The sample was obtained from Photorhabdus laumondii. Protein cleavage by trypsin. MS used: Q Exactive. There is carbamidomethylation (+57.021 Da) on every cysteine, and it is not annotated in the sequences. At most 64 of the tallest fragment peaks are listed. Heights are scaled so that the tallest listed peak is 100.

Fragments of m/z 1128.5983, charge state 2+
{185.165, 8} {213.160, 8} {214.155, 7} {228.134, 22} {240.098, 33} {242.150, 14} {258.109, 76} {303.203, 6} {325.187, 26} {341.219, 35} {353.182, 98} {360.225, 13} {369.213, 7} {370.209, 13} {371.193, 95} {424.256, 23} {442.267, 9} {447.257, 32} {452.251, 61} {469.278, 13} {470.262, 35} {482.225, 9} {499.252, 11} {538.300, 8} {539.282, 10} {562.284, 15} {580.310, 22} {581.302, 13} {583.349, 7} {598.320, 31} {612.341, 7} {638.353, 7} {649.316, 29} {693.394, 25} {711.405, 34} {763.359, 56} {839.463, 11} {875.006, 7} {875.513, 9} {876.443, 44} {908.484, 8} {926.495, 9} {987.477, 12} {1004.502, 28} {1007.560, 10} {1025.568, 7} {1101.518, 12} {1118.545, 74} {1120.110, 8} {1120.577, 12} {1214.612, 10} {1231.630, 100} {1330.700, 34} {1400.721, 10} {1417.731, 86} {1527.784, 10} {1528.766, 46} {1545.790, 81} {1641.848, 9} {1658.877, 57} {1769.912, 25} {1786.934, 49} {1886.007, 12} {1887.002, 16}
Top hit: EQLVQIQSVLNQLNSDSGGVK, confident
PTMs: none
Formula: C95H162N28O35
Precursor error: +2.8 ppm
Precursor neutral mass: 2255.182 Da
Ions assigned:
int(LV-CO): 185.17
int(LV): 213.16
int(QL-CO): 214.16
int(VQ): 228.13
b2-H2O: 240.10
int(QL): 242.15
b2: 258.11
y3: 303.20
int(QLV): 341.22
b3-H2O: 353.18
y4: 360.23
int(QIQ): 370.21
b3: 371.19
a4: 442.27
y5: 447.26
b4-H2O: 452.25
int(QLVQ): 469.28
b4: 470.26
y6: 562.28
b5-H2O: 580.31
b5: 598.32
y7: 649.32
b6-H2O: 693.39
b6: 711.41
y8: 763.36
b7: 839.46
y9: 876.44
b8-H2O: 908.48
b8: 926.50
y10-NH3: 987.48
y10: 1004.50
b9-H2O: 1007.56
b9: 1025.57
y11-NH3: 1101.52
y11: 1118.55
y12-NH3: 1214.61
y12: 1231.63
y13: 1330.70
y14: 1417.73
y15-H2O: 1527.78
y15-NH3: 1528.77
y15: 1545.79
y16-NH3: 1641.85
y16: 1658.88
y17-NH3: 1769.91
y17: 1786.93
y18: 1886.01
y18 13C: 1887.00